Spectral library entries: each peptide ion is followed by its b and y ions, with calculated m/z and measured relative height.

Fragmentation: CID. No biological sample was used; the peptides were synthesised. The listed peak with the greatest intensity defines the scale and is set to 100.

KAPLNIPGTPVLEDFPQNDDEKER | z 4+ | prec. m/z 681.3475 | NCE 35
319.205, 5 <b6^2>;
410.276, 1 <b4>;
446.766, 9 <b9^2>;
495.293, 1 <b10^2>;
507.887, 2 <y12^3>;
524.319, 12 <b5>;
544.827, 4 <b11^2>;
545.581, 9 <y13^3>;
565.757, 6 <y9^2>;
601.369, 6 <b12^2>;
610.955, 100 <y15^3>;
637.403, 29 <b6>;
639.291, 18 <y10^2>;
644.638, 4 <y16^3>;
663.645, 6 <y17^3>;
665.890, 3 <b13^2>;
696.805, 49 <y11^2>;
723.404, 3 <b14^2>;
733.690, 2 <y19^3>;
734.456, 2 <b7>;
761.326, 26 <y12^2>;
791.477, 3 <b8>;
796.938, 3 <b15^2>;
809.399, 2 <y21^3>;
817.868, 29 <y13^2>;
841.750, 2 <y22^3>;
845.464, 2 <b16^2>;
865.429, 2 <y23^3>;
867.402, 15 <y14^2>;
892.525, 24 <b9>;
915.929, 49 <y15^2>;
994.963, 4 <y17^2>;
1043.490, 26 <y18^2>;
1088.646, 1 <b11>

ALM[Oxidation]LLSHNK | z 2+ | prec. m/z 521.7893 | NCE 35
185.128, 8 <b2>;
243.127, 11 <y4^2>;
261.156, 30 <y2>;
332.164, 32 <b3>;
398.215, 40 <y3>;
429.729, 100 <y7^2>;
445.248, 28 <b4>;
448.737, 1 <b8^2>;
485.247, 78 <y4>;
486.271, 37 <y8^2>;
558.332, 19 <b5>;
598.331, 48 <y5>;
645.364, 7 <b6>;
711.415, 64 <y6>;
782.423, 19 <b7>;
858.450, 33 <y7>;
896.466, 16 <b8>

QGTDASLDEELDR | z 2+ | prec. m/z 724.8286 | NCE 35
287.135, 2 <b3>;
290.146, 9 <y2>;
402.162, 7 <b4>;
403.230, 13 <y3>;
473.199, 4 <b5>;
524.251, 2 <y9^2>;
532.273, 24 <y4>;
560.231, 4 <b6>;
581.765, 2 <y10^2>;
632.289, 9 <y11^2>;
661.315, 38 <y5>;
673.315, 4 <b7>;
776.342, 80 <y6>;
788.342, 7 <b8>;
889.426, 58 <y7>;
917.385, 2 <b9>;
976.458, 100 <y8>;
1047.495, 31 <y9>;
1159.511, 2 <b11>;
1162.522, 11 <y10>;
1263.570, 7 <y11>;
1274.538, 7 <b12>

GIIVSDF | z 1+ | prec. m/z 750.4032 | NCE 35
281.113, 5 <y2>;
284.197, 20 <b3>;
368.145, 4 <y3>;
383.265, 30 <b4>;
467.214, 18 <y4>;
470.297, 16 <b5>;
580.298, 7 <y5>;
585.324, 100 <b6>;
693.382, 1 <y6>

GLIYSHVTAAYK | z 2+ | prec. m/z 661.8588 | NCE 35
284.197, 17 <b3>;
310.176, 12 <y2>;
381.213, 9 <y3>;
395.216, 20 <y7^2>;
438.732, 15 <y8^2>;
447.260, 3 <b4>;
452.250, 12 <y4>;
507.274, 2 <b10^2>;
520.264, 85 <y9^2>;
534.292, 5 <b5>;
553.298, 37 <y5>;
576.806, 100 <y10^2>;
633.348, 5 <y11^2>;
652.366, 46 <y6>;
671.351, 6 <b6>;
770.420, 22 <b7>;
789.425, 56 <y7>;
871.467, 9 <b8>;
876.457, 96 <y8>;
942.504, 9 <b9>;
1013.541, 29 <b10>;
1039.521, 86 <y9>;
1152.605, 12 <y10>;
1176.605, 19 <b11>

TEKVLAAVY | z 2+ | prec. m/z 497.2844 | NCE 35
182.081, 39 <y1>;
231.098, 3 <b2>;
281.150, 14 <y2>;
352.187, 4 <y3>;
357.213, 4 <b7^2>;
359.193, 4 <b3>;
406.747, 60 <b8^2>;
423.224, 8 <y4>;
458.261, 2 <b4>;
536.308, 2 <y5>;
571.345, 12 <b5>;
635.376, 2 <y6>;
642.382, 9 <b6>;
713.419, 32 <b7>;
763.471, 8 <y7>;
812.488, 100 <b8>

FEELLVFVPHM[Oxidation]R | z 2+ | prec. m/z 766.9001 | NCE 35
277.118, 6 <b2>;
322.154, 2 <y2>;
406.161, 10 <b3>;
459.213, 2 <y3>;
507.781, 1 <y8^2>;
519.245, 12 <b4>;
556.266, 100 <y4>;
564.323, 3 <y9^2>;
628.845, 7 <y10^2>;
632.329, 15 <b5>;
655.334, 32 <y5>;
693.366, 1 <y11^2>;
731.397, 25 <b6>;
802.403, 81 <y6>;
878.466, 26 <b7>;
901.471, 51 <y7>;
977.534, 25 <b8>;
1014.555, 19 <y8>;
1127.639, 3 <y9>;
1211.646, 2 <b10>;
1256.682, 1 <y10>;
1358.681, 2 <b11>

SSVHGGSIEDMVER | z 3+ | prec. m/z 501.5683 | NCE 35
175.119, 9 <y1>;
267.639, 8 <y4^2>;
304.162, 40 <y2>;
325.152, 20 <y5^2>;
363.182, 21 <b8^2>;
389.674, 13 <y6^2>;
403.230, 79 <y3>;
411.199, 4 <b4>;
427.704, 86 <b9^2>;
446.216, 6 <y7^2>;
485.217, 72 <b10^2>;
489.732, 21 <y8^2>;
525.242, 2 <b6>;
534.270, 30 <y4>;
546.753, 2 <y10^2>;
550.737, 29 <b11^2>;
600.272, 18 <b12^2>;
612.274, 11 <b7>;
615.283, 3 <y11^2>;
649.297, 100 <y5>;
664.817, 14 <y12^2>;
708.333, 4 <y13^2>;
725.358, 33 <b8>;
778.340, 36 <y6>;
854.400, 21 <b9>;
969.427, 14 <b10>;
1100.468, 3 <b11>

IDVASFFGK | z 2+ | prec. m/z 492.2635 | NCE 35
204.134, 2 <y2>;
229.118, 34 <b2>;
328.187, 21 <b3>;
351.203, 4 <y3>;
378.208, 8 <y7^2>;
399.224, 11 <b4>;
486.256, 7 <b5>;
498.271, 6 <y4>;
585.303, 39 <y5>;
633.324, 2 <b6>;
656.340, 60 <y6>;
755.409, 100 <y7>;
780.393, 2 <b7>;
870.436, 19 <y8>

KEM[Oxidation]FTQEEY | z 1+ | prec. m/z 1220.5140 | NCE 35
405.180, 2 <b3>;
552.249, 7 <b4>;
568.225, 2 <y4>;
653.296, 16 <b5>;
669.273, 4 <y5>;
781.355, 21 <b6>;
816.341, 5 <y6>;
910.398, 44 <b7>;
963.376, 8 <y7>;
1039.440, 100 <b8>;
1092.419, 6 <y8>